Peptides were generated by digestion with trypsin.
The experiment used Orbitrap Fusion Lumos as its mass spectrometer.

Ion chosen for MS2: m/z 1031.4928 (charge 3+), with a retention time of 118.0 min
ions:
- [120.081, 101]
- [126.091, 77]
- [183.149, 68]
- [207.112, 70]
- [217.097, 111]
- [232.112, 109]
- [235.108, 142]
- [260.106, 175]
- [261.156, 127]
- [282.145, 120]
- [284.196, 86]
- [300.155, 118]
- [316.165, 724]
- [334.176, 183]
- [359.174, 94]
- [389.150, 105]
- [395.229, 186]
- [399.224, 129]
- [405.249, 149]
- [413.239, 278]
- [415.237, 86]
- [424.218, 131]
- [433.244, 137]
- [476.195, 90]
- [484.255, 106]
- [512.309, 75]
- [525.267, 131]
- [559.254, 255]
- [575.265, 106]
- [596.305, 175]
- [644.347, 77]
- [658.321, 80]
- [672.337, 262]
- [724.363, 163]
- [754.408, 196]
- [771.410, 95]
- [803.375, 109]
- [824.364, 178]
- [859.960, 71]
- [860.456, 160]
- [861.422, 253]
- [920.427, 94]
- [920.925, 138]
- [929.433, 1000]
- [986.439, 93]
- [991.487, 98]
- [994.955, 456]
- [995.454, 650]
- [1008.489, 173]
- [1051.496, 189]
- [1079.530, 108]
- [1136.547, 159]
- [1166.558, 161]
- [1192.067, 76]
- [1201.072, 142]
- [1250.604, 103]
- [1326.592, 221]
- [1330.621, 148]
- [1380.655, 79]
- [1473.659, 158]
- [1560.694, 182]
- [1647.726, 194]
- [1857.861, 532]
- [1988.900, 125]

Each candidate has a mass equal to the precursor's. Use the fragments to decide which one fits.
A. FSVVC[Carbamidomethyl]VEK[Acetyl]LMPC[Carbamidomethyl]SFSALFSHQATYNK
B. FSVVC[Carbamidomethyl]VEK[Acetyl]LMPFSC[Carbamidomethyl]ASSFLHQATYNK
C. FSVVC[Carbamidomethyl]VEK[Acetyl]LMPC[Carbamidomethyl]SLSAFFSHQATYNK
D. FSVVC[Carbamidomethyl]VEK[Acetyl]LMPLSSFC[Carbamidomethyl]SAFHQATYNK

D fits best. Totals of matched b and y ions: 20 for A, 21 for B, 20 for C and 27 for D.

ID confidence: 0.90
Peaks accounted for: y2 (261.156) | y3 (424.218) | y4 (525.267) | y5 (596.305) | y6 (724.363) | y7 (861.422) | y8 (1008.489) | y9 (1079.530) | y10 (1166.558) | y11 (1326.592) | y12 (1473.659) | y13 (1560.694) | y14 (1647.726) | y14^2 (824.364) | y16 (1857.861) | y16^2 (929.433) | y17 (1988.900) | y17^2 (994.955) | y18^2 (1051.496) | y19^2 (1136.547) | y20^2 (1201.072) | y21^2 (1250.604) | y22^2 (1330.621) | b2 (235.108) | b3 (334.176) | b4 (433.244) | b8 (991.487) | y16-18^2 (920.427) | y16-17^2 (920.925) | y17-17^2 (986.439) | y20-18^2 (1192.067) | b2-18 (217.097) | b3-18 (316.165) | b4-18 (415.237) | b5-18 (575.265) | b7-18 (803.375) | b11-17^2 (658.321) | a2 (207.112) | a4 (405.249) | int(VC[Carbamidomethyl]-28) (232.112) | int(VC[Carbamidomethyl]) (260.106) | int(EK[Acetyl]-18) (282.145) | int(K[Acetyl]L) (284.196) | int(EK[Acetyl]) (300.155) | int(VVC[Carbamidomethyl]) (359.174) | int(C[Carbamidomethyl]VE) (389.150) | int(EK[Acetyl]L-18) (395.229) | int(VEK[Acetyl]) (399.224) | int(EK[Acetyl]L) (413.239) | int(VEK[Acetyl]L) (512.309) | int(C[Carbamidomethyl]VEK[Acetyl]) (559.254) | Imm-F (120.081) | Imm-K(ac)-17 (126.091) | y17^2 isotope (995.454)